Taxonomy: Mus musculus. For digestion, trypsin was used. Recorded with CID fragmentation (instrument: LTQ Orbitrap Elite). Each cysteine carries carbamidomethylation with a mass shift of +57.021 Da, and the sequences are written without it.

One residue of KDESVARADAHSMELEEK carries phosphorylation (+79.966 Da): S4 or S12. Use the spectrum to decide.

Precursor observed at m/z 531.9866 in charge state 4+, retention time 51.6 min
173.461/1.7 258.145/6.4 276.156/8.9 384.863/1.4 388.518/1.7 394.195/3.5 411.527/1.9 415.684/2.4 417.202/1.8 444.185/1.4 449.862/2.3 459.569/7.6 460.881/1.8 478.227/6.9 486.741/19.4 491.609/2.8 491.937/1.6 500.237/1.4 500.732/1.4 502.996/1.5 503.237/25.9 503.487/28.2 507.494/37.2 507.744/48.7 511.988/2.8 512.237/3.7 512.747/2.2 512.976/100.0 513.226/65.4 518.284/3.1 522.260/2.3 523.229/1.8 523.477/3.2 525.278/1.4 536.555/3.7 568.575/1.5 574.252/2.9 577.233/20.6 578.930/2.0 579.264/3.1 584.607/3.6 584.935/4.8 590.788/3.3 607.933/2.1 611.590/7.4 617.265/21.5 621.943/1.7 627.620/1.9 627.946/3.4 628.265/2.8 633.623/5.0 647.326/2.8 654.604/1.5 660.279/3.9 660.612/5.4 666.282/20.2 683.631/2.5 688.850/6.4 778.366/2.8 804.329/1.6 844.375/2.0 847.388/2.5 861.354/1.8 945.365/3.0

S12, not S4, is consistent with b11^3 at 394.195, b9^2 at 486.741 and y9^2 at 577.233. The modified site is S12, giving KDESVARADAHS[+79.9663]MELEEK.

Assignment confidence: 0.99
Annotation: y2-H2O 258.145, y2 276.156, b11^3 394.195, b12^3 449.862, b9-NH3^2 478.227, b9^2 486.741, precursor-H3PO4^4 507.494, precursor-H3PO4^4 13C 507.744, y4 518.284, b10^2 522.260, b14^3 536.555, b15^3 574.252, y9^2 577.233, b11^2 590.788, b16^3 617.265, y16^3 627.946, y5 647.326, b17^3 660.279, b17^3 13C 660.612, y17^3 666.282, y6 778.366, b14^2 804.329, y7-H3PO4 847.388, y7 945.365